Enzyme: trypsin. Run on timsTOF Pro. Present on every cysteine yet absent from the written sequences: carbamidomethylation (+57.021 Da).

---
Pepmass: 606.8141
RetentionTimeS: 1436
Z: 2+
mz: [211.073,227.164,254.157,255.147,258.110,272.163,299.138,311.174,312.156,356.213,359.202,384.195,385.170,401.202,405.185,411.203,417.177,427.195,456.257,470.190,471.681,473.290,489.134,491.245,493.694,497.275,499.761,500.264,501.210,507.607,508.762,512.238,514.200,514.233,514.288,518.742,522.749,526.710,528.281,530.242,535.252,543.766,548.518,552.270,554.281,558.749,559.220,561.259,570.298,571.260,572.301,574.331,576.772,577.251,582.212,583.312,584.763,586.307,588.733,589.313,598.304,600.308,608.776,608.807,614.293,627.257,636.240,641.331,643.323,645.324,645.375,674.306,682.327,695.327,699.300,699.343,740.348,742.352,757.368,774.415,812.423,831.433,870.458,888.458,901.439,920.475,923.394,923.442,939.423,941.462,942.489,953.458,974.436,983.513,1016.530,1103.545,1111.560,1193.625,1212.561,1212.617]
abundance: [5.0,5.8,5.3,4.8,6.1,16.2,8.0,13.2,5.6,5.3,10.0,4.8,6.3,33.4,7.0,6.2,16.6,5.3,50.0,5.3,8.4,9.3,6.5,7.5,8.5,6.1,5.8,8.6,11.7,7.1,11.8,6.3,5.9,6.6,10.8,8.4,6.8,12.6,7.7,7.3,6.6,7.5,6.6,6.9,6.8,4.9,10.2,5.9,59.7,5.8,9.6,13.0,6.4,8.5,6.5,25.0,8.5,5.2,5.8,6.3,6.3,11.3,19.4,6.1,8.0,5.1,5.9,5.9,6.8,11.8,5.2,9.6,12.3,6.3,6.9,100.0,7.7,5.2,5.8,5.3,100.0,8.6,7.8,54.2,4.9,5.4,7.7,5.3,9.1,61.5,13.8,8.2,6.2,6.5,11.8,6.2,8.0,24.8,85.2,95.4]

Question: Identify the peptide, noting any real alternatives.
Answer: TGLEIENPSPR
P(correct): 99%

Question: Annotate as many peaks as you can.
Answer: [(359.202, "y3"), (456.257, "y4"), (570.298, "y5"), (699.343, "y6"), (812.423, "y7"), (1111.560, "y10"), (272.163, "b3"), (401.202, "b4"), (514.288, "b5"), (643.323, "b6"), (757.368, "b7"), (941.462, "b9"), (255.147, "y2-NH3"), (682.327, "y6-NH3"), (740.348, "b7-NH3"), (923.442, "b9-H2O"), (598.304, "prec-NH3 2+"), (1212.617, "prec")]

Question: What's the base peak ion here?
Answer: Peak at m/z 699.343, assigned y6: the last 6 residues (ENPSPR), charge 1+.

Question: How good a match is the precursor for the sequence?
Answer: Theory gives m/z 606.8146; the error is then -0.8 ppm.

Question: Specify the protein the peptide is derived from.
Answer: DUF3429 domain-containing protein (CCNA_02124, A0A0H3C909), residues 64 to 74.

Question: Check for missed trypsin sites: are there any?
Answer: None were missed.